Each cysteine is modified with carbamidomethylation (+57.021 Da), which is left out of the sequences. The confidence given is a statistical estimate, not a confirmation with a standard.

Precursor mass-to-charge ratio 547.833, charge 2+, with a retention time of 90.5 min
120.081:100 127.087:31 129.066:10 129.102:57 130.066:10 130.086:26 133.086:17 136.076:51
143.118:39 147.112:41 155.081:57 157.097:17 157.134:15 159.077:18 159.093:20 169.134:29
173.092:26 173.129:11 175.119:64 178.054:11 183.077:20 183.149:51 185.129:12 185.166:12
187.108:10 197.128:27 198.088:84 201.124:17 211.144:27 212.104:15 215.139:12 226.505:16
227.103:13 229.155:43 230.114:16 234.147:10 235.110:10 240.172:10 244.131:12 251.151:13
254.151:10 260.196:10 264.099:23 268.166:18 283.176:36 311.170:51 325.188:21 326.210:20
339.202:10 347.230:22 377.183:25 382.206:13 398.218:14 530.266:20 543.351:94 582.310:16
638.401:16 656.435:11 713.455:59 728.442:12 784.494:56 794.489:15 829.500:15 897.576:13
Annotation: 147.11 (y1); 260.20 (y2); 347.23 (y3); 543.35 (y5); 656.44 (y6); 713.46 (y7); 784.49 (y8); 897.58 (y9); 198.09 (b2); 311.17 (b3); 382.21 (b4); 129.10 (y1-H2O); 130.09 (y1-NH3); 283.18 (a3); 268.17 (GIP internal); 339.20 (PLAG internal)
Ranked matches:
1) (carb)-GPLAGIPVSLK: fairly high
Modifications: carbamylation on the N-terminus | Theoretical neutral mass: 1093.6495 Da | Backbone bonds with an ion: 8 of 10 | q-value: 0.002 | Stretches of unproven order: G1-P2, P7-V8

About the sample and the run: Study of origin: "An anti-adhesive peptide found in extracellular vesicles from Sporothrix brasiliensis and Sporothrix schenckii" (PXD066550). Organism(s): Sporothrix sp. Extracellular vesicles were isolated from two sporotrichosis agents, Sporothrix brasiliensis and Sporothrix schenckii, grown on solid medium, and their protein cargo was characterised by label-free proteomics to find shared and species-specific components. Three biological replicates per species were run, mostly in technical duplicate. The sample was digested using trypsin. Acquired on Orbitrap Exploris 480 with HCD.